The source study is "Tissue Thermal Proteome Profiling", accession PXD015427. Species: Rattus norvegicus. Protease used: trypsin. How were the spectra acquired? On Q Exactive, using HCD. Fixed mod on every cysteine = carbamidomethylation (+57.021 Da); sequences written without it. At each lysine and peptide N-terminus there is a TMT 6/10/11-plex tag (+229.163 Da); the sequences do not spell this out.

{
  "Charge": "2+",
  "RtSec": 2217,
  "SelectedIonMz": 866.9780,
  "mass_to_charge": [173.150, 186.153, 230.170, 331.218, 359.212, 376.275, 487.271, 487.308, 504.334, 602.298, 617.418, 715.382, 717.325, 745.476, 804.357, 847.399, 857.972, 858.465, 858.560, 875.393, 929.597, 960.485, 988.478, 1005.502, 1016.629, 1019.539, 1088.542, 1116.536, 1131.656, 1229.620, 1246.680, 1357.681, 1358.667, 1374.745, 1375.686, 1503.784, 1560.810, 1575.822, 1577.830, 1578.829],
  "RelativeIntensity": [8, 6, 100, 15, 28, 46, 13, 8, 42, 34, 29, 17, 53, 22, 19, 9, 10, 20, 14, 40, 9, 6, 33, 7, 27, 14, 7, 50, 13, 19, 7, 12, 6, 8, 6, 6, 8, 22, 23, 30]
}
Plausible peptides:
1) EQDDSALQIQK (confidence 99%)
Theoretical neutral mass: 1731.9409 Da
Precursor mass error: +0.3 ppm
Matched intensity: 82%
Cleavages seen: 10 of 10
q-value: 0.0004
Protein: Myotubularin-related protein 12 (Mtmr12, Q5FVM6)
Residues: 285-295
Species: Rattus norvegicus
Neutral mass: 1731.941 Da
Order taken from the database: none
Peak assignments: 230.170 -> intact tag | 331.218 -> a1 | 359.212 -> b1 | 376.275 -> y1 | 487.271 -> b2 | 487.308 -> y2-NH3 | 504.334 -> y2 | 602.298 -> b3 | 617.418 -> y3 | 717.325 -> b4 | 745.476 -> y4 | 804.357 -> b5 | 847.399 -> a6 | 857.972 -> precursor-H2O²⁺ | 858.465 -> precursor-NH3²⁺ | 858.560 -> y5 | 875.393 -> b6 | 929.597 -> y6 | 960.485 -> a7 | 988.478 -> b7 | 1016.629 -> y7 | 1088.542 -> a8 | 1116.536 -> b8 | 1131.656 -> y8 | 1229.620 -> b9 | 1246.680 -> y9 | 1357.681 -> b10 | 1374.745 -> y10